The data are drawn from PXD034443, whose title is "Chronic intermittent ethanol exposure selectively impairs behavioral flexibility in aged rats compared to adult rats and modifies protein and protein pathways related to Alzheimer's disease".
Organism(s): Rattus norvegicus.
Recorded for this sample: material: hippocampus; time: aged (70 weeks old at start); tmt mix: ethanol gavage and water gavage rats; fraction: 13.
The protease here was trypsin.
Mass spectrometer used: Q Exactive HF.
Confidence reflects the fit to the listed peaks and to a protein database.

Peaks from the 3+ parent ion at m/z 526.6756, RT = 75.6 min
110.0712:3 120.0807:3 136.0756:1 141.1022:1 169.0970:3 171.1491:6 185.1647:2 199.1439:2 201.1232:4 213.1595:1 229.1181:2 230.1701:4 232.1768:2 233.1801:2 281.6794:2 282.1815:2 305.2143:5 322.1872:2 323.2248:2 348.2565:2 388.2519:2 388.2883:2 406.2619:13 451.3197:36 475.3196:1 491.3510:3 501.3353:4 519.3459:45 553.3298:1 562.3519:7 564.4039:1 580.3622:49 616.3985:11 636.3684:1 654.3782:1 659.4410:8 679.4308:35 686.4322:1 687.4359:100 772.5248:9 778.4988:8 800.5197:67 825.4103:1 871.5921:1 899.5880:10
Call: (+304.21)-TIPALVVEK(+304.21) (confidence 99%)
Molecular formula: C61[13C]14H130N12[15N]4O19
Precursor error: +0.0 ppm
Bonds covered: 8 of 8
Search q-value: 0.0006
Cleavage: one end was not made by the enzyme
Ions assigned: [(451.3197, "y1"), (580.3622, "y2"), (679.4308, "y3"), (778.4988, "y4"), (406.2619, "b1"), (519.3459, "b2"), (616.3985, "b3"), (687.4359, "b4"), (800.5197, "b5"), (899.5880, "b6"), (562.3519, "y2-H2O"), (281.6794, "y2-H2O^2"), (501.3353, "b2-H2O"), (491.3510, "a2"), (659.4410, "a4"), (772.5248, "a5"), (871.5921, "a6"), (141.1022, "int. PA-CO"), (169.0970, "int. PA"), (171.1491, "int. VV-CO"), (185.1647, "int. LV-CO"), (199.1439, "int. VV"), (201.1232, "int. VE-CO"), (213.1595, "int. LV"), (229.1181, "int. VE"), (282.1815, "int. IPA"), (305.2143, "tag ion")]